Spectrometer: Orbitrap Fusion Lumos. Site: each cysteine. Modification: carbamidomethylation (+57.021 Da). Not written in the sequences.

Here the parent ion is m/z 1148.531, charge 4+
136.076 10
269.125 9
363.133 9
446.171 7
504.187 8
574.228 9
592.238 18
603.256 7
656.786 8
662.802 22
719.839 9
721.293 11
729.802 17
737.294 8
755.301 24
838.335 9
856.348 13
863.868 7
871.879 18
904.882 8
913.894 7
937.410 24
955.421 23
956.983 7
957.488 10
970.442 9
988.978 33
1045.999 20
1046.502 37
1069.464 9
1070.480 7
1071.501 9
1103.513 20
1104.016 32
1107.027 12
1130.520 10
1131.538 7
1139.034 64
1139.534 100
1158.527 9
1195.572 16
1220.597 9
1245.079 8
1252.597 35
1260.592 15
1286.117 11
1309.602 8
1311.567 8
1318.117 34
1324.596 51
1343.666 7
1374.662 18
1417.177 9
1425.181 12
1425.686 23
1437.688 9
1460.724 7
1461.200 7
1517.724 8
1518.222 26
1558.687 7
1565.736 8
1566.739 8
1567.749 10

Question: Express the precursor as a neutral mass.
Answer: The expression (m/z − 1.00728) × 4 evaluates to 4590.095 Da.

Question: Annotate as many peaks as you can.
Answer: 1324.596 (y11) | 662.802 (y11^2+) | 1437.688 (y12 +L) | 1565.736 (y13 +Q) | 988.978 (y17^2+) | 1045.999 (y18^2+ +N) | 1103.513 (y19^2+ +D) | 1139.034 (y20^2+ +A) | 1195.572 (y21^2+ +I) | 1252.597 (y22^2+ +N) | 1318.117 (y23^2+ +M) | 1374.662 (y24^2+ +L) | 1425.181 (y25^2+ +T) | 1517.724 (y27^2+ +NA) | 363.133 (b4) | 592.238 (b6 +TQ) | 755.301 (b7 +Y) | 856.348 (b8 +T) | 955.421 (b9 +V) | 1069.464 (b10 +N) | 1311.567 (b12 +NQ) | 1260.592 (y11-CH4SO) | 956.983 (y17-CH4SO^2+) | 1071.501 (y19-CH4SO^2+) | 1107.027 (y20-CH4SO^2+) | 1130.520 (y20-NH3^2+) | 1220.597 (y22-CH4SO^2+) | 1286.117 (y23-CH4SO^2+) | 1309.602 (y23-NH3^2+) | 446.171 (b5-H2O) | 574.228 (b6-H2O) | 737.294 (b7-H2O) | 838.335 (b8-H2O) | 937.410 (b9-H2O) | 504.187 (internal-NNQM[+15.9949]) | 136.076 (Imm-Y) | 957.488 (y17-CH4SO^2+ M+1) | 1046.502 (y18^2+ M+1) | 1070.480 (b10 M+1) | 1104.016 (y19^2+ M+1) | 1139.534 (y20^2+ M+1) | 1425.686 (y25^2+ M+1) | 1518.222 (y27^2+ M+1) | 1566.739 (y13 M+1) | 1567.749 (y13 M+2)

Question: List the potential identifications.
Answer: M[+15.9949]GGTTQYTVNNQM[+15.9949]VNATLMNIADNPTNVQLPGM[+15.9949]YNKEENAR 0.99

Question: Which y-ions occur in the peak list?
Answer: y11, y12, y13, y17, y18, y19, y20, y21, y22, y23, y24, y25 and y27.